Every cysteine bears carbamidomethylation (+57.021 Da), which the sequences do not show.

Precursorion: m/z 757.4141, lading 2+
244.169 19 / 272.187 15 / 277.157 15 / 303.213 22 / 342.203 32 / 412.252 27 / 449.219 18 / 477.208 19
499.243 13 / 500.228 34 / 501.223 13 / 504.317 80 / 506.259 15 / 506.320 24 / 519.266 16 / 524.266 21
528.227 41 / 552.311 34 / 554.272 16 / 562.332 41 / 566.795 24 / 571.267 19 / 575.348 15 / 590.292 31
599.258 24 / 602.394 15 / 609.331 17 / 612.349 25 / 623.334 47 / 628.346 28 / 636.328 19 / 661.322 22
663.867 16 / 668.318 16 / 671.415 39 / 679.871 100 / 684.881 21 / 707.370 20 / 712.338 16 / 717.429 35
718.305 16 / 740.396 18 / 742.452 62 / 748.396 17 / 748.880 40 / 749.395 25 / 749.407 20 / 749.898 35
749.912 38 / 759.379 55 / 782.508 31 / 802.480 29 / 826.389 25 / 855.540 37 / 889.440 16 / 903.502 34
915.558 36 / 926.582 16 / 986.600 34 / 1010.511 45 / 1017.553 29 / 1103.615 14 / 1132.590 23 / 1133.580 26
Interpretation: TSAMHALNIAPFIK (0.50) / TSAMHAINIAPFIK (0.50)
Leucine and isoleucine cannot be told apart here.
Measured neutral mass: 1512.814 Da
Fragment assignments (best match): y4 = 504.32; b10 = 1010.51; b5 = 528.23; y10^2 = 562.33; y6-NH3 = 671.42; y8 = 915.56; a5 = 500.23; y9 = 986.60; y7 = 802.48; internal-ALNI = 412.25; b8 = 826.39; b6 = 599.26; a6 = 571.27; precursor-H2O^2 = 748.40; b7 = 712.34; y5 = 575.35

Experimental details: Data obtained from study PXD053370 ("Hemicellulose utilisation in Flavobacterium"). Species of origin: Flavobacterium sp. F52. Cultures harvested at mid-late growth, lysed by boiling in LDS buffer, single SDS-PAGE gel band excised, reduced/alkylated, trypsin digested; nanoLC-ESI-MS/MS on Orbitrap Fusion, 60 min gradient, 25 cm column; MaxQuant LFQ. Proteins were digested with trypsin. Mass spectrometer used: Orbitrap Fusion.